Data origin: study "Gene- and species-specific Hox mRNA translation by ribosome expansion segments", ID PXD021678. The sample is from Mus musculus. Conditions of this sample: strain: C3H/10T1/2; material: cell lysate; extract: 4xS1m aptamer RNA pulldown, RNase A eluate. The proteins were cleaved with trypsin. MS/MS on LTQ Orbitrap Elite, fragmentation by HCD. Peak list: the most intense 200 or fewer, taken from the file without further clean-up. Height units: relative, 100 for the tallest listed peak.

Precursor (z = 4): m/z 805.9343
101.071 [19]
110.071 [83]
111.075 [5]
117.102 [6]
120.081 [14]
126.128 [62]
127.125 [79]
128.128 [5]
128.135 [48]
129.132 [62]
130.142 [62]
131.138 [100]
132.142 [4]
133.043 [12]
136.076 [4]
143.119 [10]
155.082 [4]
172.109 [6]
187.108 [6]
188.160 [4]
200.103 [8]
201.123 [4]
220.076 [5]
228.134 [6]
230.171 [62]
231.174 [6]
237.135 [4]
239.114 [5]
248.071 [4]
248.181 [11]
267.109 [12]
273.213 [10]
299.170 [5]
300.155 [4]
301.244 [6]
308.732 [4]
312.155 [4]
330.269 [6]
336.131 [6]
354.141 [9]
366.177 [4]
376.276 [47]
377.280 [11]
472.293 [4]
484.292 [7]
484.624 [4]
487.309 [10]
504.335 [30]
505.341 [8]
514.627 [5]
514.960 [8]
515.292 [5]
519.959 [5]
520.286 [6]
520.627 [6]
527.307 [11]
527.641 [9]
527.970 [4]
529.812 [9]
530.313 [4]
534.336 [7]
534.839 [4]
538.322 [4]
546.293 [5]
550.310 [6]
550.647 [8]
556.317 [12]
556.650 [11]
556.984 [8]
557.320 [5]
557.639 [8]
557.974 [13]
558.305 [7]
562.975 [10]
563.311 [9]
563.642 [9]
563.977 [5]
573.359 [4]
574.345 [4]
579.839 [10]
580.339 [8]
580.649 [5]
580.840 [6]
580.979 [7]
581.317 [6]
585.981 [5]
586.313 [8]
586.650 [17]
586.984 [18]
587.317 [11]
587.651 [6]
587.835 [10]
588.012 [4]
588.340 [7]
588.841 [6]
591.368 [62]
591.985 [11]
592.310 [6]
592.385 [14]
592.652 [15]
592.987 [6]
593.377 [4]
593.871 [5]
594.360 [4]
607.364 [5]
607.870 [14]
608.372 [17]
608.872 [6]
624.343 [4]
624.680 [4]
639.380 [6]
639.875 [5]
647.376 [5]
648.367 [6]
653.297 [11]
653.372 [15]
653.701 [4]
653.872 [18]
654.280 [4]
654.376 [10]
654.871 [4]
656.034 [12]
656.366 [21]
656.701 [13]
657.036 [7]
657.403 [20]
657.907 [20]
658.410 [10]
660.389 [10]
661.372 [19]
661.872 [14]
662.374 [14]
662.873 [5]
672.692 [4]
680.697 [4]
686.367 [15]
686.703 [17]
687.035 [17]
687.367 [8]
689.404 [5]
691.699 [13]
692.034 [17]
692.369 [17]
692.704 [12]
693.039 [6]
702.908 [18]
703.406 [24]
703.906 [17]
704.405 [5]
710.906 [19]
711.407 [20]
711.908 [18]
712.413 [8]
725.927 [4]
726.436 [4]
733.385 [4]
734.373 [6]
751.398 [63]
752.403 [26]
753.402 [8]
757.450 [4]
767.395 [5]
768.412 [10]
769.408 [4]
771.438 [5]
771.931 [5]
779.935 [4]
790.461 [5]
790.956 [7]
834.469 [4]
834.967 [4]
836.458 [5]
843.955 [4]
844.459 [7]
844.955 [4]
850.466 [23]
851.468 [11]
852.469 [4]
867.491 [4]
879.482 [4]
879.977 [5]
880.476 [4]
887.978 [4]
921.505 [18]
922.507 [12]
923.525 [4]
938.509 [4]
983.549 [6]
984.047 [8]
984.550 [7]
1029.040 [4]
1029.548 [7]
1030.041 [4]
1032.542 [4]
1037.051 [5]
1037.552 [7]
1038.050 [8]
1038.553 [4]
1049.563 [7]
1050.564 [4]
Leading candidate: [+229.1629]-C[+57.0215]K[+229.1629]PVNTFVH[+15.9949]ESLADVQAVC[+57.0215]SQK[+229.1629] - 0.30; [+229.1629]-C[+57.0215]K[+229.1629]P[+15.9949]VNTFVHESLADVQAVC[+57.0215]SQK[+229.1629] - 0.10
The site of the modification is ambiguous.
Measured neutral mass: 3219.708 Da
Labelled peaks (first sequence): 376.276 [y1]; 504.335 [y2]; 591.368 [y3]; 751.398 [y4]; 850.466 [y5]; 921.505 [y6]; 1049.563 [y7]; 472.293 [b4^2+]; 579.839 [b6^2+]; 653.372 [b7^2+]; 702.908 [b8^2+]; 519.959 [b9^3+]; 843.955 [b10^2+]; 562.975 [b10^3+]; 591.985 [b11^3+]; 1037.051 [b14^2+]; 691.699 [b14^3+]; 487.309 [y2-17]; 573.359 [y3-18]; 574.345 [y3-17]; 733.385 [y4-18]; 734.373 [y4-17]; 1032.542 [y7-17]; 299.170 [int. VQA]; 300.155 [int. LAD]; 101.071 [imm(Q)]; 110.071 [imm(H)]; 120.081 [imm(F)]; 133.043 [imm(C(cam))]; 230.171 [intact tag]; 126.128 [reporter ion]; 127.125 [reporter ion]; 128.128 [reporter ion]; 128.135 [reporter ion]; 129.132 [reporter ion]; 130.142 [reporter ion]; 131.138 [reporter ion]; 111.075 [imm(H) iso1]; 132.142 [reporter ion iso1]; 231.174 [intact tag iso1]; 377.280 [y1 iso1]; 505.341 [y2 iso1]; 563.311 [b10^3+ iso1]; 563.642 [b10^3+ iso2]; 563.977 [b10^3+ iso3]; 580.339 [b6^2+ iso1]; 580.840 [b6^2+ iso2]; 653.872 [b7^2+ iso1]; 654.376 [b7^2+ iso2]; 692.034 [b14^3+ iso1]; 692.369 [b14^3+ iso2]; 692.704 [b14^3+ iso3]; 703.406 [b8^2+ iso1]; 703.906 [b8^2+ iso2]; 704.405 [b8^2+ iso3]; 752.403 [y4 iso1]; 753.402 [y4 iso2]; 844.459 [b10^2+ iso1]; 844.955 [b10^2+ iso2]; 851.468 [y5 iso1]; 852.469 [y5 iso2]; 922.507 [y6 iso1]; 1037.552 [b14^2+ iso1]; 1038.050 [b14^2+ iso2]; 1038.553 [b14^2+ iso3]; 1050.564 [y7 iso1]